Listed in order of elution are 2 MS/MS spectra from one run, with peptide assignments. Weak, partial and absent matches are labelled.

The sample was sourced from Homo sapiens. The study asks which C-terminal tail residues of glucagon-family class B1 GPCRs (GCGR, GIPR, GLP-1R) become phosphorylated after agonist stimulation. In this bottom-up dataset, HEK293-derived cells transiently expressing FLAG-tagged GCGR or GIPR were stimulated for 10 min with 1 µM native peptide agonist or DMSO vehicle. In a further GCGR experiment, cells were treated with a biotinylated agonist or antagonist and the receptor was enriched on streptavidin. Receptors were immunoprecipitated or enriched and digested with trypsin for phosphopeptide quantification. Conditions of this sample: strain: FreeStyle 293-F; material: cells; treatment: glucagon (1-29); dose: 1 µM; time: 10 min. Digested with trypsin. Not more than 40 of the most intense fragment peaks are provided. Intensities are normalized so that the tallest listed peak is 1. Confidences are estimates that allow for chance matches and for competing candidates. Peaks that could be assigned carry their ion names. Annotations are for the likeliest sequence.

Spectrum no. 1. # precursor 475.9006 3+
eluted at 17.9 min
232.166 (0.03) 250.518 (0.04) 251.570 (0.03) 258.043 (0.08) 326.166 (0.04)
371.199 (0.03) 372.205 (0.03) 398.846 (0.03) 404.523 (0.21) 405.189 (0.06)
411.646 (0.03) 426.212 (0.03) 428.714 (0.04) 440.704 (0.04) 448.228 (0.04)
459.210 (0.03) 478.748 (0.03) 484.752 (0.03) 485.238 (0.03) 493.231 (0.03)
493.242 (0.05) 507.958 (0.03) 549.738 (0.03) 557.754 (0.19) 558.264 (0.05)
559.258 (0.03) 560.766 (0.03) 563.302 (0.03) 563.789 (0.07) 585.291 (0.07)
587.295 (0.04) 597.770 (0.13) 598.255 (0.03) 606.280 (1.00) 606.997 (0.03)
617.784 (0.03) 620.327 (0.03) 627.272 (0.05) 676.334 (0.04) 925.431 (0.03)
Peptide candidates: not identified
Observed mass: 1424.680 Da

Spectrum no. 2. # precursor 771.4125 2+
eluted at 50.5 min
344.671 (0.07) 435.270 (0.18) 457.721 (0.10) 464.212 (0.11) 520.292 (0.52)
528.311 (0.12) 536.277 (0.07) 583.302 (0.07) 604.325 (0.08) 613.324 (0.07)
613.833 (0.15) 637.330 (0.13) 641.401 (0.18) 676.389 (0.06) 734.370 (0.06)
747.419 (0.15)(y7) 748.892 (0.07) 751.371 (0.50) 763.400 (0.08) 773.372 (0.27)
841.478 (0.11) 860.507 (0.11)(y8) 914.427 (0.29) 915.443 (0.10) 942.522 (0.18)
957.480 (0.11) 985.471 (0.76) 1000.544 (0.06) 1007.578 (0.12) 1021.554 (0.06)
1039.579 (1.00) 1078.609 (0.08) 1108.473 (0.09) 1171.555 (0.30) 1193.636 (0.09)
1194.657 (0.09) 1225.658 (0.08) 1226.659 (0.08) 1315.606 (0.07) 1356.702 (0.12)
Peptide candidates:
#1 ITSADGHIESSALLK [toss-up]
#2 EHIRQNLESFIR [long shot]
Another sequence also explains some of the peaks.
Observed mass: 1540.810 Da
Probably mixed in: ARFEELC[Carbamidomethyl]SDLFR, charge 2, m/z 771.87; its peaks: y3 435.270, y5 637.330, b9 1108.473, y10 1315.606